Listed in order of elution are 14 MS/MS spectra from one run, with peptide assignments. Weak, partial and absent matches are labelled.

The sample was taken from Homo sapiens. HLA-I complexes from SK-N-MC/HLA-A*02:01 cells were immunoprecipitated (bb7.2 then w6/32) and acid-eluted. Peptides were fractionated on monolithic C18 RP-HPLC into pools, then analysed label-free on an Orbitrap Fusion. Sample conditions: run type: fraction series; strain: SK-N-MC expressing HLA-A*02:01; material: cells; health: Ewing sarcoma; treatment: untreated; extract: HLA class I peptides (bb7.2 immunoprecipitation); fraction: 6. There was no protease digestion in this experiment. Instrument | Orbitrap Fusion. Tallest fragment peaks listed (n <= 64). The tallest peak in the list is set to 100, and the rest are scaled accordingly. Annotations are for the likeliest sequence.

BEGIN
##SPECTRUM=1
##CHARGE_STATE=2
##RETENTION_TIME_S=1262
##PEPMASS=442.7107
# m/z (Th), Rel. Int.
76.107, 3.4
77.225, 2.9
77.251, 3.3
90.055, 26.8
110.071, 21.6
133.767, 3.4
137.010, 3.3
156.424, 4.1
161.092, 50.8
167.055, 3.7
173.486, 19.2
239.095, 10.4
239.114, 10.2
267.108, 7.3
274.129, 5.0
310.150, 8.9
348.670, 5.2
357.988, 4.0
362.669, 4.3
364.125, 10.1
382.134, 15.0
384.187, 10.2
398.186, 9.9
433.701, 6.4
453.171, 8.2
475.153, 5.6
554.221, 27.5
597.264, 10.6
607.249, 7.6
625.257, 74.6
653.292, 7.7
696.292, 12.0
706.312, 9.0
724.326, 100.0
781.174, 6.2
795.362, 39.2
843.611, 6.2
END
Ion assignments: y1 +A at 90.055, y2 +A at 161.092, b3 +ATH at 310.150, b5 +ED at 554.221, b6 +A at 625.257, b7 +V at 724.326, b7^2+ at 362.669, b8 +A at 795.362, b8^2+ at 398.186, b6-H2O at 607.249, b7-H2O at 706.312, a6 at 597.264, parent-H2O^2+ at 433.701, int. TH at 239.114, int. HE at 267.108, int. HED-H2O at 364.125, int. HED at 382.134, int. HEDA at 453.171, immonium H at 110.071
Proposed peptide: ATHEDAVAA (confidence 0.85)
Modifications: none
Molecular formula: C36H57N11O15
Measured neutral mass: 883.407 Da

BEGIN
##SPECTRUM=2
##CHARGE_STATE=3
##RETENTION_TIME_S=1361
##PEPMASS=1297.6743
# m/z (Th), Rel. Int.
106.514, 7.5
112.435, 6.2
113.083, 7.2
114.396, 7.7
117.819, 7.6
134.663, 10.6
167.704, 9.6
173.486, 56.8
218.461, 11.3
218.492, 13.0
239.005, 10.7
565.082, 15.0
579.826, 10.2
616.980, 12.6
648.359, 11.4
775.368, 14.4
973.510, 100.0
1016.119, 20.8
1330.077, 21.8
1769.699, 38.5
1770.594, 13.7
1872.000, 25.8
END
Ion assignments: nothing assigned
Proposed peptide: unassigned
Measured neutral mass: 3890.001 Da

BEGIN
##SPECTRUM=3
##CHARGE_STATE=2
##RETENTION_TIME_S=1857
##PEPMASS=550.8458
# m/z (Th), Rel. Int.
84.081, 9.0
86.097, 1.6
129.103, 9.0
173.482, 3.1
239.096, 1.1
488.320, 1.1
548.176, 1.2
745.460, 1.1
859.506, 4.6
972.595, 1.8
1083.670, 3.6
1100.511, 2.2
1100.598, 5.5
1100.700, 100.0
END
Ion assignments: y4 at 488.320, y6 +KE at 745.460, y7 +N at 859.506, y8 +L at 972.595, immonium K-NH3 at 84.081, immonium L/I at 86.097
Proposed peptide: KLNKESRLL (confidence 0.90)
Modifications: none
Molecular formula: C48H89N15O14
Measured neutral mass: 1099.677 Da

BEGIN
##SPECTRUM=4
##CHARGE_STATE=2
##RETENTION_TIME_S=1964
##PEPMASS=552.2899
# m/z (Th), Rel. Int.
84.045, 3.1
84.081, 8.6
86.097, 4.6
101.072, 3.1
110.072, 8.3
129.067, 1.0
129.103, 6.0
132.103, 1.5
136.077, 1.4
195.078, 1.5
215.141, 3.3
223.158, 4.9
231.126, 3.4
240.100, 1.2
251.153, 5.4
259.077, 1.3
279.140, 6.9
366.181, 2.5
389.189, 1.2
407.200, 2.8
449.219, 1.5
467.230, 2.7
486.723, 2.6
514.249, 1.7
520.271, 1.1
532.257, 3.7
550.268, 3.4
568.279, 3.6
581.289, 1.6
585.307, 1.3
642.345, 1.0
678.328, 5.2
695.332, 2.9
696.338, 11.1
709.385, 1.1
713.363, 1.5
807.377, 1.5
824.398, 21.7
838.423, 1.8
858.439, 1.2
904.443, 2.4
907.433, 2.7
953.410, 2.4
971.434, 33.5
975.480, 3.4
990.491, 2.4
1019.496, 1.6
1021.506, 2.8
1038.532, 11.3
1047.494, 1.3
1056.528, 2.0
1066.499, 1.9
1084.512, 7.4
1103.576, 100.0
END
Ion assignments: y1 +L at 132.103, y4 +HMN at 514.249, y5 +K at 642.345, y7 +FD at 904.443, y8 +A at 975.480, b7 at 858.439, b6-H2O at 709.385, parent at 1103.576, immonium K-NH3 at 84.081, immonium L/I at 86.097, immonium H at 110.072
Proposed peptide: KAFDKHMNL (confidence 0.90)
Modifications: none
Molecular formula: C49H78N14O13S
Measured neutral mass: 1102.565 Da
Probably mixed in: HLDTTQQM[Oxidation]I/2 at m/z 551.77, with b2 at 251.153, y2 at 279.140, b3 at 366.181, y3 at 407.200, b4 at 467.230, b5 at 568.279, b6 at 696.338, b7 at 824.398, b8 at 971.434

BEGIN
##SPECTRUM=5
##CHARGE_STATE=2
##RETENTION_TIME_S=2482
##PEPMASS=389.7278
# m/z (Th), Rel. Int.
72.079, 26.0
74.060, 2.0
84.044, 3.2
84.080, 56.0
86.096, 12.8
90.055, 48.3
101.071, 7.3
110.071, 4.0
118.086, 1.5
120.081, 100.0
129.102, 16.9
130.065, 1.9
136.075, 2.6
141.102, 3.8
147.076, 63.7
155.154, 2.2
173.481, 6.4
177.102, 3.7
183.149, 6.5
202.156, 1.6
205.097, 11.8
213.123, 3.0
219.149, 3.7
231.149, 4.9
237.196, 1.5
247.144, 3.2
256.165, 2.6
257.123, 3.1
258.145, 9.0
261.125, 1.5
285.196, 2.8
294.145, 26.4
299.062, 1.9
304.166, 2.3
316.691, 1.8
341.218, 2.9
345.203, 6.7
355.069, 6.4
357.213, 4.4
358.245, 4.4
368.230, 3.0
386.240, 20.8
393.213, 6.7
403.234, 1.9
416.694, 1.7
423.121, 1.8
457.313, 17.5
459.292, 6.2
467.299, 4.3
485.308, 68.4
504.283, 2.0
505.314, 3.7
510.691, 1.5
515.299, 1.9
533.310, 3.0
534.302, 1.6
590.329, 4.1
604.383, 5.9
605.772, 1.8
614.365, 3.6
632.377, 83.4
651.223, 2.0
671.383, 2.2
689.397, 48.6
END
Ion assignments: y1 +A at 90.055, y2 +G at 147.076, y3 +F at 294.145, y4 +V at 393.213, b4 at 386.240, b5 +V at 485.308, b6 +F at 632.377, b6^2+ at 316.691, b7 +G at 689.397, b7^2+ at 345.203, b2-NH3 at 213.123, b4-H2O at 368.230, b5-H2O at 467.299, b6-H2O at 614.365, b7-H2O at 671.383, a2 at 202.156, a4 at 358.245, a5 at 457.313, a6 at 604.383, int. FG-CO at 177.102, int. FG at 205.097, int. VF-CO at 219.149, int. VF at 247.144, int. GVV at 256.165, int. TGV at 258.145, int. VFG at 304.166, int. TGVV at 357.213, int. GVVF at 403.234, immonium V at 72.079, immonium T at 74.060, immonium K-NH3 at 84.080, immonium F at 120.081
Proposed peptide: KTGVVFGA (confidence 0.85)
Modifications: none
Molecular formula: C36H59N9O10
Measured neutral mass: 777.441 Da

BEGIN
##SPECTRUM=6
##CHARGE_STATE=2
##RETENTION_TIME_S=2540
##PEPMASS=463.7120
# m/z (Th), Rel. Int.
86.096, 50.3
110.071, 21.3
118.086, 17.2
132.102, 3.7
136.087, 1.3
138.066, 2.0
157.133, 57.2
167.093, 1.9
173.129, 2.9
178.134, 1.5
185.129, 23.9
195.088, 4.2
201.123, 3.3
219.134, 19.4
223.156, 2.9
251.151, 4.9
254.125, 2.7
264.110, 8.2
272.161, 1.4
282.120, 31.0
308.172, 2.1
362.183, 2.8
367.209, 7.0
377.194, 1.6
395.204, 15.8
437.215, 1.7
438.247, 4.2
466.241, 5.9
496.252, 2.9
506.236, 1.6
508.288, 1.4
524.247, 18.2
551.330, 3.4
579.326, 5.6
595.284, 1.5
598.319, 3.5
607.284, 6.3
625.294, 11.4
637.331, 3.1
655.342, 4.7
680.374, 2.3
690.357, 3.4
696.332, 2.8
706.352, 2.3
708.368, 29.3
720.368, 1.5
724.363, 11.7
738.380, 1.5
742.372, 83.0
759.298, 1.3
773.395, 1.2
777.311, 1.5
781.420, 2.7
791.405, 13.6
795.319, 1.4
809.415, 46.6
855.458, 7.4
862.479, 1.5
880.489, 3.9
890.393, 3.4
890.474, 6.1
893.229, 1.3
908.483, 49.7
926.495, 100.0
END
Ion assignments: y1 +L at 132.102, y2 +S at 219.134, b2 +IA at 185.129, b3 +S at 272.161, b8 at 795.319, y2-H2O at 201.123, b8-H2O at 777.311, a2 at 157.133, immonium L/I at 86.096
Proposed peptide: IASM[Oxidation]SSDSL (confidence 0.80)
Measured neutral mass: 925.409 Da
Probably mixed in: ALSGHLETV/2 at m/z 463.75, with y1 at 118.086, b5 at 466.241, b6 at 579.326, y5 at 598.319, y6 at 655.342, b7 at 708.368, y7 at 742.372, b8 at 809.415, y8 at 855.458

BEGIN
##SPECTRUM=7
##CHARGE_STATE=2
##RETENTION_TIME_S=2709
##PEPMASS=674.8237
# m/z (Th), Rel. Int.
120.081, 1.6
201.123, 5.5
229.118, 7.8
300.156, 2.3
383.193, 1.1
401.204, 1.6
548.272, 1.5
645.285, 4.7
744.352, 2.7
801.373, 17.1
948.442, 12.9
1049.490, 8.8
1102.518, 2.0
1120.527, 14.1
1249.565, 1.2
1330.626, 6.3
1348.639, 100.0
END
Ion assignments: nothing assigned
Proposed peptide: none found
Measured neutral mass: 1347.633 Da

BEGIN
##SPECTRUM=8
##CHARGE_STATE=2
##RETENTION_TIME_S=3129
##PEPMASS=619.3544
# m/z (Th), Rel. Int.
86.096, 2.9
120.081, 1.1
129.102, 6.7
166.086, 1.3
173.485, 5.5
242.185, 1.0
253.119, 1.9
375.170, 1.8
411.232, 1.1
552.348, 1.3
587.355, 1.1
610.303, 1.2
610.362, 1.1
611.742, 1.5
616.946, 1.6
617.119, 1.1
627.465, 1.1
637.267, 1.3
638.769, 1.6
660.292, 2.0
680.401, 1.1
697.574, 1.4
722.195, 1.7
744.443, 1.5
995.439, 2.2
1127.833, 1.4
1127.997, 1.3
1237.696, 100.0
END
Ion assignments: y1 +F at 166.086, y2 +S at 253.119, b2 +KL at 242.185, b6 at 744.443, b5-CH4SO at 552.348, parent-CH4SO^2+ at 587.355, parent at 1237.696, immonium L/I at 86.096, immonium F at 120.081
Proposed peptide: KLM[Oxidation]NIKQISF (confidence 0.90)
Modifications: oxidation on M3
Molecular formula: C56H96N14O15S
Measured neutral mass: 1236.694 Da

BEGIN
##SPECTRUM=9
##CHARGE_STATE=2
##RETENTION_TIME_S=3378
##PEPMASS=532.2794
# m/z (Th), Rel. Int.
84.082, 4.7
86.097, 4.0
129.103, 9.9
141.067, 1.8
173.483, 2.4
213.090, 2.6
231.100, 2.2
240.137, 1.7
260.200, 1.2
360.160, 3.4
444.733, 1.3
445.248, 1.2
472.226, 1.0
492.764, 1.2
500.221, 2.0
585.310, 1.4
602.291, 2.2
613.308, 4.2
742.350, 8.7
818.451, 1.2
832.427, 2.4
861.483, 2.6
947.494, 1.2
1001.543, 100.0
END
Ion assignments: nothing assigned
Proposed peptide: unidentified
Measured neutral mass: 1062.544 Da

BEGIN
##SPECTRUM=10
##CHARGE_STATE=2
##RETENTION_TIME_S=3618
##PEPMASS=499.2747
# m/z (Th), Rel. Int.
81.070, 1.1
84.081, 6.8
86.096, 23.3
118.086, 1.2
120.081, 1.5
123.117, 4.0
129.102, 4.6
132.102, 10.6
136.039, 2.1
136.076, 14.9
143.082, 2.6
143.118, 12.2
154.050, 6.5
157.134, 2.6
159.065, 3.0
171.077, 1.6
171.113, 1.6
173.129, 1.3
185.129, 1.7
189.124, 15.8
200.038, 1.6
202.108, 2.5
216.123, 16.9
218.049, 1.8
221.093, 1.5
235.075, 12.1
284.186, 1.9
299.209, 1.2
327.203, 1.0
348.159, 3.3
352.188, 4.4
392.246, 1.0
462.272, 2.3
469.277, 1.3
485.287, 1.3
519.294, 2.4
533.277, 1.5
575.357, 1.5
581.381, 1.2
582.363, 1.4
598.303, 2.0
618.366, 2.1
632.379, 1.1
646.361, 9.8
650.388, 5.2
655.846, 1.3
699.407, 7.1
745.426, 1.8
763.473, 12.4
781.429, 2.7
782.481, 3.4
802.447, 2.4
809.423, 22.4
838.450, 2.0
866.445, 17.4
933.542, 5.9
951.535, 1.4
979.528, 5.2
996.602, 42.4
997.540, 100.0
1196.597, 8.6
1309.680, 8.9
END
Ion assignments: y1 +I at 132.102, y2 +G at 189.124, y3 +Y at 352.188, y6 +KGL at 650.388, b3 +TM[Oxidation]V at 348.159, b5 +KG at 533.277, b6 +L at 646.361, b7 +Y at 809.423, b8 +G at 866.445, y2-H2O at 171.113, b5-CH4SO at 469.277, b6-CH4SO at 582.363, b7-CH4SO at 745.426, b8-CH4SO at 802.447, a2 at 221.093, a6 at 618.366, a7 at 781.429, a8 at 838.450, parent at 997.540, int. KGL at 299.209, int. KGLY at 462.272, immonium K-NH3 at 84.081, immonium L/I at 86.096, immonium Y at 136.076
Proposed peptide: TM[Oxidation]VKGLYGI (confidence 0.99)
Modifications: oxidation on M2
Molecular formula: C45H76N10O13S
Measured neutral mass: 996.535 Da

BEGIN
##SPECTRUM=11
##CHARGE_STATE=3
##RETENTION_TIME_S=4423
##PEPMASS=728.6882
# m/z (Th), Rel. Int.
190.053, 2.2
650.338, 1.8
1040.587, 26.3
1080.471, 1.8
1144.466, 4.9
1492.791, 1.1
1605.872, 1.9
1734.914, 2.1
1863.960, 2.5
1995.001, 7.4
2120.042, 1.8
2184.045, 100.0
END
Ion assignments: y8 at 1040.587, y12 at 1492.791, y13 +L at 1605.872, y14 +E at 1734.914, y15 +E at 1863.960, y16 +M at 1995.001, b1 +[Acetyl]-M[Oxidation] at 190.053, b9 at 1144.466, b9-CH4SO at 1080.471, parent at 2184.045
Proposed peptide: [Acetyl]-M[Oxidation]MEELHSLDPRRQELLE (confidence 0.85)
Modifications: acetylation on the N-terminus and oxidation on M1
Molecular formula: C91H150N26O32S2
Measured neutral mass: 2183.043 Da

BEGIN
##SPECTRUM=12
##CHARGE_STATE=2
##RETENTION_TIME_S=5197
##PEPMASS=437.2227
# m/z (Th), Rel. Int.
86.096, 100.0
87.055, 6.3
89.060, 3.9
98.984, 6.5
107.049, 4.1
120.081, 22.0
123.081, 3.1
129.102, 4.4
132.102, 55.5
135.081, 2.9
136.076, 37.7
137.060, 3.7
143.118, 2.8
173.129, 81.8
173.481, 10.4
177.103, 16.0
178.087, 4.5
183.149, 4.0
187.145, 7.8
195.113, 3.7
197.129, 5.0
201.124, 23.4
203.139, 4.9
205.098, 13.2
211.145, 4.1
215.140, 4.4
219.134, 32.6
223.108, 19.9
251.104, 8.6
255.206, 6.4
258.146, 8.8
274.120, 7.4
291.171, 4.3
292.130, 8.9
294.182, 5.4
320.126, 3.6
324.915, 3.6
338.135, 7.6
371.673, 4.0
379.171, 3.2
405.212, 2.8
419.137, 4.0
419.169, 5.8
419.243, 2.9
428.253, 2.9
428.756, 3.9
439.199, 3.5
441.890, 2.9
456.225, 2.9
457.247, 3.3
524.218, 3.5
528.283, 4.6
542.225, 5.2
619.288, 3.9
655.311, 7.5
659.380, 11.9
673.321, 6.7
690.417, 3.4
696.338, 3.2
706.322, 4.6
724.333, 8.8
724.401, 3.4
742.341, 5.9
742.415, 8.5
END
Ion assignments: y1 +L at 132.102, y2 +S at 219.134, y6 at 673.321, b2 +SI at 201.124, b3 +G at 258.146, b4 +F at 405.212, b6 +SY at 655.311, b7 +S at 742.341, b7-H2O at 724.333, a2 at 173.129, int. GF-CO at 177.103, int. GF at 205.098, int. SY-CO at 223.108, int. SY at 251.104, int. GFS-H2O at 274.120, int. GFS at 292.130, int. SYS-H2O at 320.126, int. SYS at 338.135, immonium L/I at 86.096, immonium F at 120.081, immonium Y at 136.076
Proposed peptide: SIGFSYSL (confidence 0.75)
Measured neutral mass: 872.431 Da

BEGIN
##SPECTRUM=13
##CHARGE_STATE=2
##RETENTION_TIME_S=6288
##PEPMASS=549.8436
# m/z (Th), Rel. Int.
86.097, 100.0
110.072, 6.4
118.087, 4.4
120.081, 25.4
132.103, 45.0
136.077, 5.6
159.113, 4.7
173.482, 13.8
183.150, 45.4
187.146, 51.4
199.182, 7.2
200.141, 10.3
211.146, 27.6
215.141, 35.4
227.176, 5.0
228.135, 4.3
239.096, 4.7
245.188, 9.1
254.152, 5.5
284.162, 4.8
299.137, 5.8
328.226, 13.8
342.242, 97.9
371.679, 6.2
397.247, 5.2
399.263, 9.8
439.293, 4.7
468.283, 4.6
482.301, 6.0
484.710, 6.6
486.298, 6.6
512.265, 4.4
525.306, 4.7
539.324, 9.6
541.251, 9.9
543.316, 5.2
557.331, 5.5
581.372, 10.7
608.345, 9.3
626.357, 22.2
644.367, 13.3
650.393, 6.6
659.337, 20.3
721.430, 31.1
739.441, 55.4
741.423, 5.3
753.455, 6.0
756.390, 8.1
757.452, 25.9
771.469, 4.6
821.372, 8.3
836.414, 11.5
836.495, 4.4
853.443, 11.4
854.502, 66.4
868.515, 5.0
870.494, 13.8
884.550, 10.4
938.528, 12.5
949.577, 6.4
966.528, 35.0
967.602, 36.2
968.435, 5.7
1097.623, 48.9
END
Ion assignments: y1 +L at 132.103, y2 +I at 245.188, y3 +P at 342.242, y8 at 771.469, y9 +L at 884.550, b2 +TI at 215.141, b3 +L at 328.226, b4 +A at 399.263, b5 +S at 486.298, b6 +A at 557.331, b7 +S at 644.367, b8 +I at 757.452, b9 +P at 854.502, y2-H2O at 227.176, y8-H2O at 753.455, b5-H2O at 468.283, b6-H2O at 539.324, b7-H2O at 626.357, b8-H2O at 739.441, b9-H2O at 836.495, b10-H2O at 949.577, a2 at 187.146, int. IP-CO at 183.150, int. IP at 211.146, immonium L/I at 86.097
Proposed peptide: TILASASIPIL (confidence 0.99)
Modifications: none
Molecular formula: C51H91N11O15
Measured neutral mass: 1097.673 Da
Probably mixed in: NLFHFPPLI/2 at m/z 549.31, with b2 at 228.135, y4 at 439.293, b4 at 512.265, b5 at 659.337, b6 at 756.390, b7 at 853.443, y7 at 870.494, b8 at 966.528

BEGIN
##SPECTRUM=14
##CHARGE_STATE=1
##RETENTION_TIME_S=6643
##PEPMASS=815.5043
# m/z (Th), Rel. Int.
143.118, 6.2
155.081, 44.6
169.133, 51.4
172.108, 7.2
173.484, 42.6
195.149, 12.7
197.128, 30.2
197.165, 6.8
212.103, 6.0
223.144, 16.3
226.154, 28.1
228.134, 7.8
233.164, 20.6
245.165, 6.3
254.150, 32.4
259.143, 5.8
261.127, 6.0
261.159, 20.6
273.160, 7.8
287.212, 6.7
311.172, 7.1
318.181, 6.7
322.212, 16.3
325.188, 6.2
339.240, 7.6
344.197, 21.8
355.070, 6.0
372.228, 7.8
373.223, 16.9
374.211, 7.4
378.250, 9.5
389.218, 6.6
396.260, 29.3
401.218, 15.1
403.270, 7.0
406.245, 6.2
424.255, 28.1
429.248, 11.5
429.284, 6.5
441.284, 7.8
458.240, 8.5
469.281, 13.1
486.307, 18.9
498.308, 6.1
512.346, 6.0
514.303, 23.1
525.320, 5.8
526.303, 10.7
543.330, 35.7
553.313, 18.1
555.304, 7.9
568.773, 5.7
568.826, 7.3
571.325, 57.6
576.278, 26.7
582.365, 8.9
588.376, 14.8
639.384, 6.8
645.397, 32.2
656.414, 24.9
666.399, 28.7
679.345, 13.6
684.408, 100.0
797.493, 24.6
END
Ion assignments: y5 at 588.376, y6 +G at 645.397, b3 +GLG at 228.134, b4 +P at 325.188, b5 +V at 424.255, b6 +F at 571.325, b7 +L at 684.408, b5-H2O at 406.245, b6-H2O at 553.313, b7-H2O at 666.399, a2 at 143.118, a5 at 396.260, a6 at 543.330, a7 at 656.414, parent-H2O at 797.493, int. GPV at 254.150, int. PVF at 344.197, int. GPVF at 401.218
Proposed peptide: GLGPVFLL (confidence 0.50); alternatively PVGAVFLL (confidence 0.45)
The evidence is split between these peptides.
Measured neutral mass: 814.497 Da